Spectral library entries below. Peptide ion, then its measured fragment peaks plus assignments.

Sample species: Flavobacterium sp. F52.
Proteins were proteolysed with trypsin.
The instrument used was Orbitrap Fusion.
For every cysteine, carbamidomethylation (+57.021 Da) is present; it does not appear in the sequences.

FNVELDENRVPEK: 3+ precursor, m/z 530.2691
262.121=21 [b2] / 316.165=8 / 373.209=31 [y3] / 411.246=18 / 429.699=13 / 436.235=13 [y7 2+]
445.212=15 / 487.209=11 / 493.747=23 [y8 2+] / 494.216=16 / 508.213=9 / 508.721=15
515.250=10 / 518.593=13 / 520.918=67 / 524.243=30 / 524.572=39 / 550.286=58 [y9 2+]
574.309=27 / 605.810=17 [y10-H2O 2+] / 614.809=100 [y10 2+] / 626.297=12 / 644.275=14 / 644.785=9
658.277=11 / 658.775=18 / 662.334=12 / 664.344=89 [y11 2+] / 669.339=9 / 694.361=31
704.345=14 / 712.339=10 / 712.355=12 [y12-H2O 2+] / 712.374=8 / 712.850=53 [b12-H2O 2+] / 721.366=63 [y12 2+]
725.358=9 / 739.338=10 / 742.413=10 [y6] / 986.492=11 [y8]
ID confidence: secure

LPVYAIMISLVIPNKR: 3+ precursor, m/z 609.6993
334.141=4 / 334.174=8 [internal VYA] / 348.191=5 [internal YAI] / 417.257=3 [y3] / 420.270=4 [y7 2+] / 431.229=7 [internal PVYA]
463.791=4 [y8 2+] / 473.271=7 [b4] / 497.281=5 [y4-NH3] / 511.290=4 / 514.308=100 [y4] / 520.833=4
542.815=4 / 544.312=19 [b5] / 572.007=9 [y15 3+] / 572.337=15 [y15 3+ 13C] / 572.682=8 / 585.858=11 [y10 2+]
588.816=4 / 592.313=10 / 592.340=5 / 604.305=5 / 612.370=5 / 627.392=48 [y5]
642.400=8 [y11 2+] / 657.395=19 [b6] / 664.403=4 / 675.343=14 / 676.356=11 / 677.919=8 [y12 2+]
726.461=57 [y6] / 749.361=6 / 759.446=14 [y13 2+] / 788.438=19 [b7] / 808.972=8 [y14 2+] / 839.546=17 [y7]
875.472=4 / 926.576=38 [y8] / 970.539=15 [b9-H2O] / 1039.667=4 [y9]
ID confidence: secure